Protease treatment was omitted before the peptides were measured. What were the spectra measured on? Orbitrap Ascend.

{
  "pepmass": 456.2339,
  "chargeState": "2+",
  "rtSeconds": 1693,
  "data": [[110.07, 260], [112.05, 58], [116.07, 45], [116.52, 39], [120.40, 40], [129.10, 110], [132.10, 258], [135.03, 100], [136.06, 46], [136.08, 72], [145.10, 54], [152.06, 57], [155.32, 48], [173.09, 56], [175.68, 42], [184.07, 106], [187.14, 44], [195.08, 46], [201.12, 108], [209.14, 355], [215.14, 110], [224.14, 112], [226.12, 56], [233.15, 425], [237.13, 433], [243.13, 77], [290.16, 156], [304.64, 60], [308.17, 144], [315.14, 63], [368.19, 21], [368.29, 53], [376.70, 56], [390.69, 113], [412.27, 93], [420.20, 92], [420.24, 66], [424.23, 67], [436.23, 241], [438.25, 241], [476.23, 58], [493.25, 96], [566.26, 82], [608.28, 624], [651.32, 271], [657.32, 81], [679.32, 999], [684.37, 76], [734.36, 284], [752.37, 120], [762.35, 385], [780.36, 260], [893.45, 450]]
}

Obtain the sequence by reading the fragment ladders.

With m/z 456.2339 and charge 2+, the precursor has a neutral mass of 910.453 Da.

b series from the N-terminal end, starting value H+ (1.007):
b2 237.13: +236.12 = a gap, perhaps H + V
b3 308.17: +71.04 = A
b4 436.23: +128.06 = Q
b5 493.25: +57.02 = G
b6 608.28: +115.03 = D
b7 679.32: +71.04 = A
b8 780.36: +101.04 = T
Taking water and the last b ion from MH+ leaves 113.09 = L/I

Partial sequence: <236.12>AQGDATL. L = Leu or Ile.

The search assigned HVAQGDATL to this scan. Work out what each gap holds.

236.12: HV, 236.127 by calculation
Total: 910.451 Da calculated, 910.453 Da from the precursor.

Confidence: 0.99
Assigned peaks: {"679.32": "b7", "608.28": "b6", "237.13": "b2", "233.15": "y2", "762.35": "b8-H2O", "209.14": "a2", "651.32": "a7", "110.07": "immonium H", "780.36": "b8", "132.10": "y1", "436.23": "b4", "290.16": "b3-H2O", "308.17": "b3", "752.37": "a8", "390.69": "b8 2+", "215.14": "y2-H2O", "493.25": "b5", "657.32": "y7-H2O", "304.64": "b6 2+", "173.09": "internal-AT", "145.10": "internal-AT-CO"}